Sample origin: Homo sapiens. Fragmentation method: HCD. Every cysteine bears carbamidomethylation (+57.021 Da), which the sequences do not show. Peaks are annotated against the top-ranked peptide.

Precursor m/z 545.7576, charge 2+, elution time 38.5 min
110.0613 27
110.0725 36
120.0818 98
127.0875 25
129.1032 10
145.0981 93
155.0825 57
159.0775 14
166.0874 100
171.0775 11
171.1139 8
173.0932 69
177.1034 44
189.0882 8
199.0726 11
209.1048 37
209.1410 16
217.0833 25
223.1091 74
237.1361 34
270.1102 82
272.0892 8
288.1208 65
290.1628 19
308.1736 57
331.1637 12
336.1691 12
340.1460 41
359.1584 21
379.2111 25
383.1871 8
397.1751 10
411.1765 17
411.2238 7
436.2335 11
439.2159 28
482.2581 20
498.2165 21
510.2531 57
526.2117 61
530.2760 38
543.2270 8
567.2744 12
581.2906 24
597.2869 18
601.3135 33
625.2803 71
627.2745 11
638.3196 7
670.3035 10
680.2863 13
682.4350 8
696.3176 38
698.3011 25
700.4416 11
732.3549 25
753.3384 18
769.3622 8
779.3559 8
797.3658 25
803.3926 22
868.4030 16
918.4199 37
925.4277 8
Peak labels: 166.0874 y_1 +F, 223.1091 y_2 +G, 530.2760 y_5 +HVA, 601.3135 y_6 +A, 732.3549 y_7 +M, 803.3926 y_8 +A, 918.4199 y_9 +D, 173.0932 b_2 +AT, 288.1208 b_3 +D, 359.1584 b_4 +A, 698.3011 b_7 +MAH, 797.3658 b_8 +V, 868.4030 b_9 +A, 925.4277 b_10 +G, 155.0825 b_2-H2O, 270.1102 b_3-H2O, 543.2270 b_6-H2O, 680.2863 b_7-H2O, 779.3559 b_8-H2O, 145.0981 a_2, 331.1637 a_4, 670.3035 a_7, 171.1139 int(VA), 189.0882 int(TD-CO), 199.0726 int(TD-H2O), 209.1048 int(AH), 209.1410 int(HV-CO), 217.0833 int(TD), 237.1361 int(HV), 308.1736 int(AHV), 340.1460 int(MAH), 379.2111 int(AHVA), 439.2159 int(MAHV), 110.0725 immonium H, 120.0818 immonium F
Peptide call: ATDAMAHVAGF
ID confidence: firm, 99%
Modified residues: none; Molecular formula: C47H71N13O15S; Calculated monoisotopic mass: 1089.4913 Da; Precursor error: +8.5 ppm; Bonds covered: 9 of 10; Precursor neutral mass: 1089.501 Da; Order not shown by the fragments: A1-T2